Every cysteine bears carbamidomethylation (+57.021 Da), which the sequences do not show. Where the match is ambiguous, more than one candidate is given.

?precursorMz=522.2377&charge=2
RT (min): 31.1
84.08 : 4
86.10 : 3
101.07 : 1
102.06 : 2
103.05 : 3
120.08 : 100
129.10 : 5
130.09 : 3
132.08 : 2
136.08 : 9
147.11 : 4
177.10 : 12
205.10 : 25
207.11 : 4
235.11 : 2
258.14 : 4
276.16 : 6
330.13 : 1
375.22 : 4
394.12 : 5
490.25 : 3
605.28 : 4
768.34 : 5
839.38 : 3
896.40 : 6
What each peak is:
- 84.08: K-NH3 immonium
- 102.06: E immonium
- 120.08: F immonium
- 129.10: y1-H2O
- 130.09: y1-NH3
- 136.08: Y immonium
- 147.11: y1
- 177.10: a2
- 205.10: b2
- 207.11: internal-AY-CO
- 235.11: internal-AY
- 258.14: y2-H2O
- 276.16: y2
- 330.13: internal-DDV
- 375.22: y3
- 394.12: internal-YDD
- 490.25: y4
- 605.28: y5
- 768.34: y6
- 839.38: y7
- 896.40: y8
ID: FGAYDDVEK
How sure: 99%
Other candidates: none
Mods: none
Chemical formula: C47H66N10O17
Theoretical neutral mass: 1042.4607 Da
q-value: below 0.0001
Species: Phaeocystis antarctica

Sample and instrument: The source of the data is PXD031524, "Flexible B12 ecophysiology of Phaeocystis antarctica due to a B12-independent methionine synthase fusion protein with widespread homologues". The analysed material came from Phaeocystis antarctica. Proteins were subjected to digestion with trypsin. Data acquired on Q Exactive.